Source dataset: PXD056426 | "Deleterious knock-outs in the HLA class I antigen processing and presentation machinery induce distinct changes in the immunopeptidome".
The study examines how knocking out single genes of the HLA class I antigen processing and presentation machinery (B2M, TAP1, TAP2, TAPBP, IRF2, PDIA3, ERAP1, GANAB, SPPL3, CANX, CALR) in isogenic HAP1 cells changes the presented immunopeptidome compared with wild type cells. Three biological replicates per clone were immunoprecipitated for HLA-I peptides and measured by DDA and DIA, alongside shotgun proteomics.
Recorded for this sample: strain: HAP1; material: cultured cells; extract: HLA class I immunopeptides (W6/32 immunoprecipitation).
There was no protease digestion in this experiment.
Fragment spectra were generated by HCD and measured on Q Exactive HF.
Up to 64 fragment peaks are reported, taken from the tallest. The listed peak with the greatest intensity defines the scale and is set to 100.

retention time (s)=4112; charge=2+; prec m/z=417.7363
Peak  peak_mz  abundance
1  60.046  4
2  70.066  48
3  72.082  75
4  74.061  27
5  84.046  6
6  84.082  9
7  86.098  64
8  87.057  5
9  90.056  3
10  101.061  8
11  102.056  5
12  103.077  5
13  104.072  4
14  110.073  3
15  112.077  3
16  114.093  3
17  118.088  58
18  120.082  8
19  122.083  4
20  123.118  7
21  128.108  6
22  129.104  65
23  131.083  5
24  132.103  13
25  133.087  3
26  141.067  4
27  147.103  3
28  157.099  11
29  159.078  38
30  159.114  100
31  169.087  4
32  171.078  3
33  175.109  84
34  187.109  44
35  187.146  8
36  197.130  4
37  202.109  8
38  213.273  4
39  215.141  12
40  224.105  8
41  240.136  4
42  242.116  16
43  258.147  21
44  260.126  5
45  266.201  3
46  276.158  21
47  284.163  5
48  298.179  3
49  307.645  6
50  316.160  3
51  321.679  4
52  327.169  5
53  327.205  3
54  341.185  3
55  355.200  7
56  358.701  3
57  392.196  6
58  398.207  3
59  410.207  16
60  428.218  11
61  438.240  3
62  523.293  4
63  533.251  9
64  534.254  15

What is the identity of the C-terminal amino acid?
Valine, symbol V.

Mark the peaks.
y1 +V	118.088
y2 +G	175.109
y3 +T	276.158
b2 +SV	187.109
b3 +A	258.147
y2-18	157.099
b3-18	240.136
b4-18	327.169
b5-18	428.218
a1	60.046
a2	159.114
internal AS-28	131.083
internal AS-18	141.067
internal AS	159.078
internal TI-28	187.146
internal TI-18	197.130
internal TI	215.141
internal AST-18	242.116
internal AST	260.126
imm V	72.082
imm T	74.061
imm L/I	86.098

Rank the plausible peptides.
{"SVASTITGV": 0.98}

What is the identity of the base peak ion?
m/z 159.114 corresponds to a2, i.e. the first 2 residues (SV), charge 1+, minus CO.

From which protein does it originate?
Perilipin-2 (PLIN2, Q99541), residues 129 to 137.

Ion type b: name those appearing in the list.
b2 and b3.

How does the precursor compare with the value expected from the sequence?
With a calculated m/z of 417.7320, the error comes to +10.3 ppm.